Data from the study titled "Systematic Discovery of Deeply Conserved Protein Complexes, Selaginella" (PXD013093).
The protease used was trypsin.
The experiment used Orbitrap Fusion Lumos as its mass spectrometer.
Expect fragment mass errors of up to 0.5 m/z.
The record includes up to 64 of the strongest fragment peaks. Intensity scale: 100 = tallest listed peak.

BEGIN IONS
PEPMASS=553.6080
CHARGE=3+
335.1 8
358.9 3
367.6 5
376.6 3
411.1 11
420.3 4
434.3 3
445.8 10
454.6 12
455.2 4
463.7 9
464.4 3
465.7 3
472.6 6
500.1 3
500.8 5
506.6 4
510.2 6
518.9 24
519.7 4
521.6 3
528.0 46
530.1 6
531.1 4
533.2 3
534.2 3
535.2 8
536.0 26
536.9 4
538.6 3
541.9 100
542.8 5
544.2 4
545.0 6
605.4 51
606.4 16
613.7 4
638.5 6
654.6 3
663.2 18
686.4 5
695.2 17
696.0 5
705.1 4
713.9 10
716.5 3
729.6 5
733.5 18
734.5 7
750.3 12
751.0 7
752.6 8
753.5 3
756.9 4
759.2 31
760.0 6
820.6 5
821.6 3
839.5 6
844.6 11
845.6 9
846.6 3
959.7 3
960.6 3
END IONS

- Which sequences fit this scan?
  AAQIHSGSSSQGNVTSK
Estimated confidence: 99%

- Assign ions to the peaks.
  605.4 y(6) | 528.0 b(11)++ | 759.2 y(15)++ | 518.9 b(11)-H2O++ | 663.2 b(14)++ | 733.5 y(7) | 695.2 y(14)++ | 606.4 y(6) isotope | 454.6 y(9)++ | 411.1 y(8)++ | 463.7 b(10)++ or y(14)+++ | 335.1 y(3) | 839.5 b(9) | 638.5 y(13)++ | 820.6 y(8) | 434.3 y(4) | 821.6 y(8) isotope

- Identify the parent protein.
  phosphoglucomutase (alpha-D-glucose-1,6-bisphosphate-dependent) (SELMODRAFT_100482, D8RRZ3), residues 163 to 179.

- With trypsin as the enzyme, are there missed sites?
  It has none.